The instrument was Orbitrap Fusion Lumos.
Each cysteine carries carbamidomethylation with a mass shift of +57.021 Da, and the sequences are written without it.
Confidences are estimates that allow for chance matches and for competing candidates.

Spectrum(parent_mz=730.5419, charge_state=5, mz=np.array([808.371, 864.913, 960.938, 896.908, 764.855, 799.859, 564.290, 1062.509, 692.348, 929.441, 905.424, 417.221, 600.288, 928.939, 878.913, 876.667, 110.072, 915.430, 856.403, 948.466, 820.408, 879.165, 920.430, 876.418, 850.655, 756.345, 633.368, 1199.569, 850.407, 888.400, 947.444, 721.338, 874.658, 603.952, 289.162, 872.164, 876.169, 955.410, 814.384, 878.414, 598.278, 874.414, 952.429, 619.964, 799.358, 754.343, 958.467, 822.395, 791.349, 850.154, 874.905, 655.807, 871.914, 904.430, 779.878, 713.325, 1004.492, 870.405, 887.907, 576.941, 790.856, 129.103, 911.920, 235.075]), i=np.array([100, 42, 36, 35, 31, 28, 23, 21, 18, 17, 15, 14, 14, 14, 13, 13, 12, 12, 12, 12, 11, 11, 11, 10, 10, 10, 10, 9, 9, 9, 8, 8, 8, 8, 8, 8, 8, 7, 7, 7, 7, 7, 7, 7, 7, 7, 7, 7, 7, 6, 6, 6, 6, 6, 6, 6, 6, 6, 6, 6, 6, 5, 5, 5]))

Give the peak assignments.
110.072 is imm H, 235.075 is b2, 289.162 is y2, 417.221 is y3, 564.290 is y4, 576.941 is y14(3+), 598.278 is b15(3+), 600.288 is y9(2+), 655.807 is y10-17(2+), 692.348 is y5, 721.338 is y11(2+), 754.343 is b12(2+), 756.345 is y12-17(2+), 764.855 is y12(2+), 799.358 is y13-18(2+), 799.859 is y13-17(2+), 808.371 is y13(2+), 820.408 is y6, 856.403 is y14-17(2+), 864.913 is y14(2+), 887.907 is b15-18(2+), 888.400 is b15-17(2+), 896.908 is b15(2+), 920.430 is y15-17(2+), 928.939 is y15(2+), 929.441 is y15(2+)+i, 948.466 is y7, 952.429 is b16-17(2+), 958.467 is y24(3+), 960.938 is b16(2+), 1062.509 is y8, 1199.569 is y9

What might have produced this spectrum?
M[+15.9949]SQFEHLSNRFNLGDQLSSNQHNQQQFQNR, firm, 99%

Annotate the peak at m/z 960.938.
m/z 960.938 is assigned as b16(2+), that is, the first 16 residues (MSQFEHLSNRFNLGDQ), charge 2+.

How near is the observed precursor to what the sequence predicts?
Since the calculated m/z is 730.5407, the error works out to +1.6 ppm.